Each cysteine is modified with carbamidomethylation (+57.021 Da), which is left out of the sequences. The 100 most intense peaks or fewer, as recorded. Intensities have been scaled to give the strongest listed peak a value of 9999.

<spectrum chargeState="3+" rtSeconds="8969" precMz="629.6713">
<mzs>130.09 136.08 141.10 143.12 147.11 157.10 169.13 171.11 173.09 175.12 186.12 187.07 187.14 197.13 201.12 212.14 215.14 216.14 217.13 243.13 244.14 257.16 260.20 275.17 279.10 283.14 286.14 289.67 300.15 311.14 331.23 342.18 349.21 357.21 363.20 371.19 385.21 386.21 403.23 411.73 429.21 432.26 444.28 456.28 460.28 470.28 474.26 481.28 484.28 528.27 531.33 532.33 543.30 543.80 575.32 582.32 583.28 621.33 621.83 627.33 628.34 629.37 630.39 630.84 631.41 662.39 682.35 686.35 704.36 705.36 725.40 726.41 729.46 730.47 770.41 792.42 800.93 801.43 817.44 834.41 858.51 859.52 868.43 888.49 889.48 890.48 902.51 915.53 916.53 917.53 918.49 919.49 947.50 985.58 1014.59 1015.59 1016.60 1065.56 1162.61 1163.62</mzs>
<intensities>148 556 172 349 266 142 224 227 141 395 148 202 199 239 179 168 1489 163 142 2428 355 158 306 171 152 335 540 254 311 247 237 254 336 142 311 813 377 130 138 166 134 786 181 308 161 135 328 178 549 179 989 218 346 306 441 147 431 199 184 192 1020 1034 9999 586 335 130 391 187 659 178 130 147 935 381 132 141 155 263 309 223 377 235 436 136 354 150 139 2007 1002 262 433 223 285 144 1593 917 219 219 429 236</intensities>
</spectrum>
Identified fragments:
147.11: y1 +K
275.17: y2 +Q
403.23: y3 +Q
474.26: y4 +A
575.32: y5 +T
704.36: y6 +E
817.44: y7 +L
918.49: y8 +T
1065.56: y9 +F
1162.61: y10 +P
800.93: y14^2+
481.28: b5
725.40: b7 +FP
363.20: b7^2+
411.73: b8^2+ +P
130.09: y1-NH3
257.16: y2-H2O
686.35: y6-H2O
621.33: y11-H2O^2+
792.42: y14-NH3^2+
621.83: y11-H2O^2+ isotope
705.36: y6 isotope
801.43: y14^2+ isotope
919.49: y8 isotope
1163.62: y10 isotope
Best match: TGKPPFPPFTLETAQQK
Reliability: high, 99%
PTMs: none
Theoretical neutral mass: 1885.9938 Da
Precursor error: -0.9 ppm
Cleavages seen: 12 of 16
Precursor neutral mass: 1885.992 Da
Order not shown by the fragments: T1-K3, F6-P7
Further peaks fit a co-eluting peptide: LEVGEVVVGTVR/2 at m/z 628.86, with y1 175.12, b2 243.13, y4 432.26, b5 528.27, y5 531.33, b6 627.33, b7 726.41, y7 729.46, y8 858.51, y9 915.53, y10 1014.59

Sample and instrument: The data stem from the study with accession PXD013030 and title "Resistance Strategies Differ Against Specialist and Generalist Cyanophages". Conditions of this sample: organism: Synechococcus; treatment: cyanophage infection. Digest: trypsin. How were the spectra acquired? On Q Exactive, using HCD.